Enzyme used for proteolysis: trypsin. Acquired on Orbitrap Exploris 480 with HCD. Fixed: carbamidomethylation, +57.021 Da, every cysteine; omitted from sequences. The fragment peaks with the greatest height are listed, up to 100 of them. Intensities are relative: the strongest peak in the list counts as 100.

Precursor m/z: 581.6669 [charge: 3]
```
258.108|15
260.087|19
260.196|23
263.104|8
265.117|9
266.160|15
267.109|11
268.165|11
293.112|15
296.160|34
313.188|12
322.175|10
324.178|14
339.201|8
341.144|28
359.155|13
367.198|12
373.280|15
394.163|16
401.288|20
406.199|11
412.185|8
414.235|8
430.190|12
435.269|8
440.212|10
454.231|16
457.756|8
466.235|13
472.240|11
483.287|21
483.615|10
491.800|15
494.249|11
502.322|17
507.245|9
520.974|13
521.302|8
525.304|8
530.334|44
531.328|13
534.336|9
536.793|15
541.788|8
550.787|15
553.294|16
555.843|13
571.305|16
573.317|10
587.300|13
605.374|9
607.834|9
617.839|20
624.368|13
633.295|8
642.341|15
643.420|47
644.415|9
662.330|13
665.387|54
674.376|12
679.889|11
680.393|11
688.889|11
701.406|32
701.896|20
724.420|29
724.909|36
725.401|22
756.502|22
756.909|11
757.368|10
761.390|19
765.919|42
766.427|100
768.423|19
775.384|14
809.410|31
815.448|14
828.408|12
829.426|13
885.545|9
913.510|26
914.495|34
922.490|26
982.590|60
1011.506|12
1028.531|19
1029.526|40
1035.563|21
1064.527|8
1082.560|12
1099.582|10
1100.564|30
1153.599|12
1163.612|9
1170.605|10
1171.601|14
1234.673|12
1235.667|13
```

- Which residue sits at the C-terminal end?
  Arginine, symbol R.

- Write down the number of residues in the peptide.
  A total of 15 residues.

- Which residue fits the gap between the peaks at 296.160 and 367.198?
  For a gap of 71.038, the match is alanine (A), with residue mass 71.037.

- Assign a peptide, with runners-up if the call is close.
  [-17.0265]-QALAEHKPELLELLR
Confidence: very strong

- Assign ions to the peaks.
  401.29 = y3 | 530.33 = y4 | 643.42 = y5 | 756.50 = y6 | 885.55 = y7 | 982.59 = y8 | 491.80 = y8^2+ | 555.84 = y9^2+ | 624.37 = y10^2+ | 688.89 = y11^2+ | 724.42 = y12^2+ | 520.97 = y13^3+ | 296.16 = b3 | 367.20 = b4 | 633.30 = b6 | 761.39 = b7 | 494.25 = b9^2+ | 1100.56 = b10 | 550.79 = b10^2+ | 483.29 = y8-NH3^2+ | 679.89 = y11-H2O^2+ | 680.39 = y11-NH3^2+ | 1082.56 = b10-H2O | 541.79 = b10-H2O^2+ | 268.17 = a3 | 339.20 = a4
Further peaks fit a co-eluting peptide: VIDGSVAADFTYEIIK/3 at m/z 580.97, with 260.20 = y2 | 373.28 = y3 | 472.24 = b5 | 502.32 = y4 | 571.31 = b6 | 642.34 = b7 | 665.39 = y5 | 828.41 = b9 | 1028.53 = y8 | 1170.61 = y10